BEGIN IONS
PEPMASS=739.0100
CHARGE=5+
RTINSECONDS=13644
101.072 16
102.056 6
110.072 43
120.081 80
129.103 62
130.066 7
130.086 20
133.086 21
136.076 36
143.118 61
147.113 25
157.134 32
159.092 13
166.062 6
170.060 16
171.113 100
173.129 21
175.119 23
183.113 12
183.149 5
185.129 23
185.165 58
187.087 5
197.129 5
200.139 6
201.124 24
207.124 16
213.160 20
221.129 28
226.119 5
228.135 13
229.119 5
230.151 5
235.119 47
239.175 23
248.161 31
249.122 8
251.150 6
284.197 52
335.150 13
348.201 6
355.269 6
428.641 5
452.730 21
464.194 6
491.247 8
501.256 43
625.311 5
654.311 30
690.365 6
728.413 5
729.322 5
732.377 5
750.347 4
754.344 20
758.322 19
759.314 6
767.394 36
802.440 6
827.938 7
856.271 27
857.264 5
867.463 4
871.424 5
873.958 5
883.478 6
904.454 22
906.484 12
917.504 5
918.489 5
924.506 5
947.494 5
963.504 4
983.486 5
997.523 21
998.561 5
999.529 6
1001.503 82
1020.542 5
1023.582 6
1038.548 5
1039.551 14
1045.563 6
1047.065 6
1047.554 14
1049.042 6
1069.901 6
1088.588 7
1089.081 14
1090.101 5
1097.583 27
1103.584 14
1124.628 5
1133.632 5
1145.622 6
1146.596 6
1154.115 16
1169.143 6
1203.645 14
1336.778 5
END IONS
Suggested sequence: VALVTFNSAAHNKPSLIRDLLDTVLPHLYNETK picked at isotope +1
ID confidence: 85%
Theoretical neutral mass: 3688.9941 Da
Cleavages seen: 10 of 32
From protein: Cullin-associated NEDD8-dissociated protein 1 (CAND1, Q86VP6)
Organism: Homo sapiens
Neutral mass: 3690.014 Da (M+1 peak)
Order not shown by the fragments: V1-A2, V4-K13, P14-L25, N30-E31
Assignments: y1 +K 147.113; y2 +T 248.161; y4 +NE 491.247; y5 +Y 654.311; y6 +L 767.394; y7 +H 904.454; y7^2+ 452.730; y8 +P 1001.503; y8^2+ 501.256; y20^2+ 1169.143; b2 +VA 171.113; b3 +L 284.197; y1-H2O 129.103; y1-NH3 130.086; y2-H2O 230.151; y8-H2O 983.486; a2 143.118; internal AL-CO 157.134; internal VT-CO 173.129; internal VT-H2O 183.113; internal AL 185.129; internal LV-CO 185.165; internal VT 201.124; internal PH-CO 207.124; internal LV 213.160; internal TF-CO 221.129; internal DL 229.119; internal PH 235.119; internal TF 249.122; internal HL 251.150; internal LPH 348.201; internal PHLYN 625.311; Imm-E 102.056; Imm-H 110.072; Imm-F 120.081; Imm-Y 136.076

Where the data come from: The analysed material came from Homo sapiens. Recorded for this sample: material: peripheral blood mononuclear cells; treatment: untreated control; extract: cytoplasmic proteins; method: LC-MS/MS, Q Exactive. Proteins were digested with trypsin. Fragmentation method: HCD.